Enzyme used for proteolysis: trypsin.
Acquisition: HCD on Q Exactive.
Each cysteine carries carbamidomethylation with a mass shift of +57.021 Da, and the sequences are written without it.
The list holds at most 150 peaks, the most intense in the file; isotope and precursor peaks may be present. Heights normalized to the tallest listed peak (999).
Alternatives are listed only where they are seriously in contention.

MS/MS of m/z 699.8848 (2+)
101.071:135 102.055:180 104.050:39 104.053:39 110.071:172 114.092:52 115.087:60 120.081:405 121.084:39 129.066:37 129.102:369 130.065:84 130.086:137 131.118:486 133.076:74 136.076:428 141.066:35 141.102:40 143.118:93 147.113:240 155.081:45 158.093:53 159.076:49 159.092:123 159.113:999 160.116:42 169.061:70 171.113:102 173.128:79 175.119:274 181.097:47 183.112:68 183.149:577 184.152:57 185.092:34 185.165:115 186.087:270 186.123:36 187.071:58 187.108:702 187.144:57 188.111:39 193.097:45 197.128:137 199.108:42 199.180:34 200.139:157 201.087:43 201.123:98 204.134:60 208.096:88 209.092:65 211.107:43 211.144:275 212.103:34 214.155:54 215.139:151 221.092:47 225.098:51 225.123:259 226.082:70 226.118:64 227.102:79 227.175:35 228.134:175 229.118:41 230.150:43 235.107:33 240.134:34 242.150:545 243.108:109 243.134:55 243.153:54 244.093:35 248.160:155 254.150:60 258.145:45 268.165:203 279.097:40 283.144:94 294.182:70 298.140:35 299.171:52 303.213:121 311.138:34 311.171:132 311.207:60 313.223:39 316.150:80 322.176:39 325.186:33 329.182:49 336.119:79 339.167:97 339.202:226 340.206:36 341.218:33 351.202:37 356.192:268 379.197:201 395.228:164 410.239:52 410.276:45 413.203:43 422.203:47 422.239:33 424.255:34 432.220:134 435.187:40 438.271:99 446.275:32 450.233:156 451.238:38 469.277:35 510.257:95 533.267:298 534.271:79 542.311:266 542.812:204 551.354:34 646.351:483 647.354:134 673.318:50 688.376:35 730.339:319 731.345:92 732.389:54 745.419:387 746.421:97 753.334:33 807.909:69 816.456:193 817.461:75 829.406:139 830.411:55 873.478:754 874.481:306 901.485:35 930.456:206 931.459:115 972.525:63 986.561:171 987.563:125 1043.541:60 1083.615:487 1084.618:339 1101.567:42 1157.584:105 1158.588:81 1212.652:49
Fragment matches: 159.11 = a2; 873.48 = y9; 187.11 = b2; 1083.62 = y11; 646.35 = y6; 745.42 = y7; 1084.62 = y11 iso1; 874.48 = y9 iso1; 533.27 = y5; 175.12 = y1; 542.31 = y11^2; 339.20 = internal PLGA; 542.81 = y11^2 iso1; 268.17 = internal PLG; 816.46 = y8; 102.06 = imm E; 228.13 = internal GAV; 986.56 = y10; 432.22 = y4; 647.35 = y6 iso1; 987.56 = y10 iso1; 438.27 = internal PLGAV; 746.42 = y7 iso1; 316.15 = b3; 534.27 = y5 iso1; 817.46 = y8 iso1; 158.09 = y1-NH3; 1212.65 = y12; 413.20 = b4; 160.12 = a2 iso1; 188.11 = b2 iso1; 340.21 = internal PLGA iso1; 298.14 = b3-H2O; 551.35 = internal PLGAVI; 341.22 = internal LGAV
Suggested sequence: SVEPLGAVITGAER
Posterior probability: 0.99
Calculated monoisotopic mass: 1397.7514 Da
Precursor error: +2.6 ppm
Matched intensity: 40%
Cleavages seen: 10 of 13
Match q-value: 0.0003
Source protein: Right handed beta helix domain-containing protein (G4993_17800, A0AAJ3FHH9)
Residues: 64-77
Neutral mass: 1397.755 Da
Residues the ladder does not order: S1-V2, G11-E13
Probable second peptide in the scan: LQNLTVGYDFTK/2 at m/z 699.87, with 147.11 = y1; 242.15 = b2; 248.16 = y2; 356.19 = b3; 395.23 = y3; 469.28 = b4; 510.26 = y4; 673.32 = y5; 730.34 = y6; 829.41 = y7; 930.46 = y8; 1043.54 = y9; 1157.58 = y10